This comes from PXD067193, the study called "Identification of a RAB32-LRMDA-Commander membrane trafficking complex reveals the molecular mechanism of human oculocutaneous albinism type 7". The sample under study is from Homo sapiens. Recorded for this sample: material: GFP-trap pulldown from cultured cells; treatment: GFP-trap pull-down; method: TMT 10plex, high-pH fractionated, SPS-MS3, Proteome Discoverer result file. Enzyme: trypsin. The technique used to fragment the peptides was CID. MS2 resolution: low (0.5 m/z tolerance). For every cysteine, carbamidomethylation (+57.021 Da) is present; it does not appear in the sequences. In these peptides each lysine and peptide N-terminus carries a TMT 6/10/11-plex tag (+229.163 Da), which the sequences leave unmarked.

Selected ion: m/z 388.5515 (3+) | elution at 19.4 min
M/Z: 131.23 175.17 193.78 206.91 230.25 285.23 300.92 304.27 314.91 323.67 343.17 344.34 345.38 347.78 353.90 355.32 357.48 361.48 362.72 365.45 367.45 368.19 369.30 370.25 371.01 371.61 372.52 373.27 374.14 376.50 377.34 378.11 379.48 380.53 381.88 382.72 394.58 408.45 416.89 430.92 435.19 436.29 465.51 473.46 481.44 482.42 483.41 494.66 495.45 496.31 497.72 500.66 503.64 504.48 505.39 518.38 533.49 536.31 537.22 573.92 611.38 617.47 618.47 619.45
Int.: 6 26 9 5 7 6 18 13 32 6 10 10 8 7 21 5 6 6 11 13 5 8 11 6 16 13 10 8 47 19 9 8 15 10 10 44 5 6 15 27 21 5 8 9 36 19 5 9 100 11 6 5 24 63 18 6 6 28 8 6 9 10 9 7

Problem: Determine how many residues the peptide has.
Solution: Number of residues: 7.

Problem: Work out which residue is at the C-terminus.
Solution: Residue: arginine (R).

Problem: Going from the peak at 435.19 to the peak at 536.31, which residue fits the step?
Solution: The gap equals 101.12 and corresponds to threonine (T), which has a residue mass of 101.05.

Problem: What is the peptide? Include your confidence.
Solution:
1. RLETMER 0.98

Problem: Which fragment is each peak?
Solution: 175.17: y1 | 193.78: b1++ | 304.27: y2 | 314.91: b3++ | 365.45: b4++ | 382.72: prec-H2O+++ | 430.92: b5++ | 435.19: y3 | 436.29: y3 iso1 | 481.44: b2-H2O | 495.45: b6++ | 536.31: y4 | 537.22: y4 iso1 | 611.38: b3-NH3

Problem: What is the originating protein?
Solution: Isoform 4 of Citron Rho-interacting kinase (CIT, O14578-4), residues 706 to 712.

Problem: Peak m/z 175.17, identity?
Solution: For m/z 175.17, the assignment is y1: the last residue (R), charge 1+.

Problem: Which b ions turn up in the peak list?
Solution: b1, b3, b4, b5 and b6.